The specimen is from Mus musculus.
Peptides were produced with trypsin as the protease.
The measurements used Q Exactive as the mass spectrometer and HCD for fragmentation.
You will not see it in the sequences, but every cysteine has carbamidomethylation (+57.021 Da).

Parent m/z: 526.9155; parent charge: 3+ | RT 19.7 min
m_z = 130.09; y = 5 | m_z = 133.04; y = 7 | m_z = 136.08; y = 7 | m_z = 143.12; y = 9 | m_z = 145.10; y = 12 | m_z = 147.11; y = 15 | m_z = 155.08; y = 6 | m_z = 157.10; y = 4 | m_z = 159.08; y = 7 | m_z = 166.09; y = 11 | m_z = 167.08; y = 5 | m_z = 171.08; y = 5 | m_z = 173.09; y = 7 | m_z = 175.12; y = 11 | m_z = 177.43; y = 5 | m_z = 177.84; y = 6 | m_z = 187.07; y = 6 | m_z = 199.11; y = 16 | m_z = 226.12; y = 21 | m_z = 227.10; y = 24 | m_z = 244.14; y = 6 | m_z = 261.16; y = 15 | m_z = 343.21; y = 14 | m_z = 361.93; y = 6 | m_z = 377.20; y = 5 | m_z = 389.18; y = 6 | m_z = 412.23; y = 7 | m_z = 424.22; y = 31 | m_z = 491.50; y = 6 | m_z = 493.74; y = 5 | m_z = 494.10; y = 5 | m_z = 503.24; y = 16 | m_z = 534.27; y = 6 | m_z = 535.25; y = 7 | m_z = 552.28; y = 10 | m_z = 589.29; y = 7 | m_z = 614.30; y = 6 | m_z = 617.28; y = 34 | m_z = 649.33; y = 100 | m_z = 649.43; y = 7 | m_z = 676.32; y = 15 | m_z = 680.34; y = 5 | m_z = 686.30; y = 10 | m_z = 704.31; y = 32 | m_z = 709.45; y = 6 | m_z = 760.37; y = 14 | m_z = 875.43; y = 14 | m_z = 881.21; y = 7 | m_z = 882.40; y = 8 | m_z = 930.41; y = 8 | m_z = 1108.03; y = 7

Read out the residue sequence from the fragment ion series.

Precursor (3+) at m/z 526.9155: neutral mass 1577.725 Da.

In the y series, reading runs from the C-terminus and begins at water plus a proton (19.018):
y1 147.11: +128.09 = K
y? 261.16: +114.05 = tentatively N, or G + G
y? 424.22: +163.06 = Y
y? 552.28: +128.06 = Q
y? 649.33: +97.05 = P
y? 875.43: +226.10 = possibly E + P (order not shown)
MH+ - last y ion: 703.30 = an open gap

b series read N-terminus first; origin at a proton (1.007):
b2 244.14: +243.13 = possibly D + K, or R + S (order not shown)
b3 343.21: +99.07 = V
b4 503.24: +160.03 = C(+57.02)
b5 617.28: +114.04 = N
b6 704.31: +87.03 = S
b8 930.41: +226.10 = possibly E + P (order not shown)

From these steps alone: [243.13 Da]VCNS[226.10 Da]PQY[114.05 Da]K.

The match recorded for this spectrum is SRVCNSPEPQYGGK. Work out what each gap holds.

SR weighs 243.133, for the gap of 243.13.
PE weighs 226.095, for the gap of 226.10.
GG weighs 114.043, for the gap of 114.05.
Its calculated mass is 1577.726 Da, and the precursor gives 1577.725.

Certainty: 0.99
Annotation:
y(6): 649.33
b(5): 617.28
b(6): 704.31
y(4): 424.22
int. PQ: 226.12
b(4): 503.24
a(6): 676.32
y(3): 261.16
y(1): 147.11
b(3): 343.21
y(8): 875.43
y(7)-H2O: 760.37
y(5): 552.28
b(6)-H2O: 686.30
b(8): 930.41
immonium C(cam): 133.04
y(5)-NH3: 535.25
immonium Y: 136.08
a(5): 589.29
b(2): 244.14
int. PQY: 389.18
y(1)-NH3: 130.09